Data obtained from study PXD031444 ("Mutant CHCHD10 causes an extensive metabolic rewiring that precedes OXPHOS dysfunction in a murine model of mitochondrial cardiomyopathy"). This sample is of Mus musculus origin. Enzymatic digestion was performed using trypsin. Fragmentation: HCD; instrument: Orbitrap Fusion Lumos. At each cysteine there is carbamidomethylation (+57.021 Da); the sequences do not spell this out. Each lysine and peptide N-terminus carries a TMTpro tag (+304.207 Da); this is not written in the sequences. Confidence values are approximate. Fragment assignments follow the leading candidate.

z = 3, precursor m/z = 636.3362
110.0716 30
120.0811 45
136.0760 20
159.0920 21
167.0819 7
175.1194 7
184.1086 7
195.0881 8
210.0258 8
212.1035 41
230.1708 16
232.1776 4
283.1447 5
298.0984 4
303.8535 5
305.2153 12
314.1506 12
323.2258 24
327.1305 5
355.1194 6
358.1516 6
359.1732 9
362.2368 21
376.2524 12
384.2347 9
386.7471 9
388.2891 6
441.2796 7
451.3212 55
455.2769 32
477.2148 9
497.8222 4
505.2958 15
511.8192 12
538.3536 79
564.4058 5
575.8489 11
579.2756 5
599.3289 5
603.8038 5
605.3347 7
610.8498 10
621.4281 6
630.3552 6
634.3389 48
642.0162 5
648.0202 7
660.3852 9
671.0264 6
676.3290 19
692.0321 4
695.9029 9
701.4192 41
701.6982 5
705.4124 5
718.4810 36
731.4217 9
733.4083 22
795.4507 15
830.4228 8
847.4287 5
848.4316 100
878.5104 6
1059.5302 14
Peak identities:
- y1 +K, 451.3212
- y2 +S, 538.3536
- y3 +Y, 701.4192
- b1 +A, 376.2524
- b2 +E, 505.2958
- b3 +E, 634.3389
- b4 +V, 733.4083
- b5 +D, 848.4316
- b7 +PN, 1059.5302
- b5-H2O, 830.4228
- a4, 705.4124
- internal-PN-CO, 184.1086
- internal-PN, 212.1035
- internal-DPN, 327.1305
- internal-PNF, 359.1732
- F immonium, 120.0811
- Y immonium, 136.0760
- tag ion, 305.2153
Best hit: AEEVDPNFYSK
Estimated probability: 90%
PTMs: only the fixed ones
Elemental formula: C74[13C]14H133N15[15N]4O27
Mass error: -5.3 ppm
Matched intensity: 54%
Bonds covered: 9 of 10
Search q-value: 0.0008
From protein: Regulator of microtubule dynamics protein 1 (Rmdn1, Q9DCV4)
Protein's organism: Mus musculus
Observed mass: 1905.987 Da
Residues whose order the peaks leave open: P6-N7